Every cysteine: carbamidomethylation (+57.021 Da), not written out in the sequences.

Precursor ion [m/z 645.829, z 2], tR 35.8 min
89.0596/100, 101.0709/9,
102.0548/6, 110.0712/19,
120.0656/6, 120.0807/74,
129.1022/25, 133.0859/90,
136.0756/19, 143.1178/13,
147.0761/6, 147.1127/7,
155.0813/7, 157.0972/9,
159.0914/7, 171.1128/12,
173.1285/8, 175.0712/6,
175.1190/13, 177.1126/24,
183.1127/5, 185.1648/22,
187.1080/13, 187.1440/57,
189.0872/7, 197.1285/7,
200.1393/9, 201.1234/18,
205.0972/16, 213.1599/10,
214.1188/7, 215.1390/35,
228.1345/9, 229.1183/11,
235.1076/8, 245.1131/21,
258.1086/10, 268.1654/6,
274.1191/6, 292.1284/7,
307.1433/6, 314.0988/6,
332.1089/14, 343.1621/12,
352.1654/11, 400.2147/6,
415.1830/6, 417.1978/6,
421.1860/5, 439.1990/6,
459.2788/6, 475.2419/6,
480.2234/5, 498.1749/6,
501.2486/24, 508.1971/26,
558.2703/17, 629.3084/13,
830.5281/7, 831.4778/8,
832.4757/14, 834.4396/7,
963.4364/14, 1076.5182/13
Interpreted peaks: 147.1127 y1, 307.1433 y2, 501.2486 y4, 558.2703 y5, 629.3084 y6, 963.4364 y9, 1076.5182 y10, 215.1390 b2, 129.1022 y1-H2O, 197.1285 b2-H2O, 187.1440 a2, 292.1284 int YAG, 136.0756 Y immonium
Candidate sequences:
- TLLGNYAGPPCK: 99%
Molecular formula: C57H91N15O17S
Calculated mass: 1289.6438 Da
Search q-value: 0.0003
Neutral mass: 1289.643 Da
Stretches of unproven order: T1-L2, G4-Y6

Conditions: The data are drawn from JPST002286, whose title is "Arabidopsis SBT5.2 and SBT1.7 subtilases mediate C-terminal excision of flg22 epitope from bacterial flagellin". Conditions of this sample: organism: Arabidopsis thaliana; strain: Columbia; material: leaf apoplastic fluid; genotype: wild type; extract: Lys-C/trypsin digest. Cleavage enzyme: trypsin. The peptide ions were fragmented by HCD; the mass spectrometer was Q Exactive.